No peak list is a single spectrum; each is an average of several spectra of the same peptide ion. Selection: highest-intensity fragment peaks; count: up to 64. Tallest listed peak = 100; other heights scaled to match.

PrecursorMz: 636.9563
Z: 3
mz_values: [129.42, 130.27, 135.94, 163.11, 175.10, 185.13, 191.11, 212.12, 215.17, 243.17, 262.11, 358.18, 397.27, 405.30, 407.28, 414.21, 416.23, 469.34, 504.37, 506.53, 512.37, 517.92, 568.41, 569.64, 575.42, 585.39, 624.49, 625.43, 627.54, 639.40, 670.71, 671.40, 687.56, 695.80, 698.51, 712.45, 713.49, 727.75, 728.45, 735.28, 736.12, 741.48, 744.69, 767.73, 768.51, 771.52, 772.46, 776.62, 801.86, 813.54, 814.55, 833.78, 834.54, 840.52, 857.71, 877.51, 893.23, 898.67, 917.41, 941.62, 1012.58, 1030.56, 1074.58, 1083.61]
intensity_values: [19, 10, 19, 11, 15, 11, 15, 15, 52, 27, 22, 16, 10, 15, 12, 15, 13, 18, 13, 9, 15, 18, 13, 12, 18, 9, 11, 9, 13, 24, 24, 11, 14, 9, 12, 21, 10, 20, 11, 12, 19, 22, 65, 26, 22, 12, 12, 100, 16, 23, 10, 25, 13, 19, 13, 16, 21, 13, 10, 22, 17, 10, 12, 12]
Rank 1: IEDPNSDNFTHAVFM[Oxidation]R
Posterior probability: 99%
Not ruled out: none close
PTMs: oxidation on M15 | Bond coverage: 10 of 15 | Order taken from the database: P4-S6, N8-F9, T10-H11, F14-M15
Peak annotations: y1+ = 175.10, a2+ = 215.17, b2+ = 243.17, b3+ = 358.18, y3+ = 469.34, y4+ = 568.41, y10++ = 627.54, y5+ = 639.40, b7+ = 771.52, y13++ = 776.62, y7+ = 877.51, y15++ = 898.67

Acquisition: Biological source: Zea mays. The data were collected using HCD fragmentation. Expect fragment mass errors of up to 0.5 m/z.